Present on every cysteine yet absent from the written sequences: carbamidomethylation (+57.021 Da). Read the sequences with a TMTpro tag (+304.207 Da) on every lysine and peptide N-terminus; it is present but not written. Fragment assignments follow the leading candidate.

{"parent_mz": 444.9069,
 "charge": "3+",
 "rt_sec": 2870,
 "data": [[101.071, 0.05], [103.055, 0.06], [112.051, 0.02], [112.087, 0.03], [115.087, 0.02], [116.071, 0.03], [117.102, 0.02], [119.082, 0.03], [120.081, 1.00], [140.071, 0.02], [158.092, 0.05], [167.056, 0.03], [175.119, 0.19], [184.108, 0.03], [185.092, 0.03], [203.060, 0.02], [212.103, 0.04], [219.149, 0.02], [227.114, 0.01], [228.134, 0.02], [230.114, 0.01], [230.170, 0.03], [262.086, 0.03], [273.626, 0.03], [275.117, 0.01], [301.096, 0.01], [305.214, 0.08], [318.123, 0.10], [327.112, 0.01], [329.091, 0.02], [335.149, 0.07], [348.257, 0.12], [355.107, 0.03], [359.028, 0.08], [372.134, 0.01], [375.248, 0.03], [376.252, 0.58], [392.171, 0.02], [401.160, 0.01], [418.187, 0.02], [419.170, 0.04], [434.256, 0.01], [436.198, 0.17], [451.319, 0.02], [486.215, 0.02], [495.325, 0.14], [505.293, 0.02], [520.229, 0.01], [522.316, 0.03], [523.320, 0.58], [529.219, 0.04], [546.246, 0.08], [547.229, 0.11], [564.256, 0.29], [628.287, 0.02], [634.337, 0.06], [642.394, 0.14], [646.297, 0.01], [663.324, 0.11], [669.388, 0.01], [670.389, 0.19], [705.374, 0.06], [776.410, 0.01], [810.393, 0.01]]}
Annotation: 101.071 imm Q; 112.087 imm R-NH3; 120.081 imm F; 158.092 y1-NH3; 175.119 y1; 212.103 int QT-H2O; 228.134 int VQ; 230.114 int QT; 262.086 int TC; 273.626 y4-H2O++; 305.214 intact tag; 318.123 y2-NH3; 335.149 y2; 348.257 a1; 376.252 b1; 418.187 y3-H2O; 419.170 y3-NH3; 436.198 y3; 495.325 a2; 523.320 b2; 546.246 y4-H2O; 547.229 y4-NH3; 564.256 y4; 642.394 a3; 646.297 y5-NH3; 663.324 y5; 670.389 b3; 810.393 y6
First choice: AFFVQTCR
Certainty: 99%
Could also be: none close
Formula: C54[13C]7H94N14[15N]2O15S
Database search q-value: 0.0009
Peptide ends: one end was not made by the enzyme
Residues whose order the peaks leave open: none

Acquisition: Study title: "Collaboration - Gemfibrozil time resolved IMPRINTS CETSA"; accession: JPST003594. The sample was taken from Homo sapiens. Conditions of this sample: strain: PC3; fraction: 18. Enzymatic digestion was performed using trypsin. The instrument was Q Exactive, and the fragmentation method was HCD.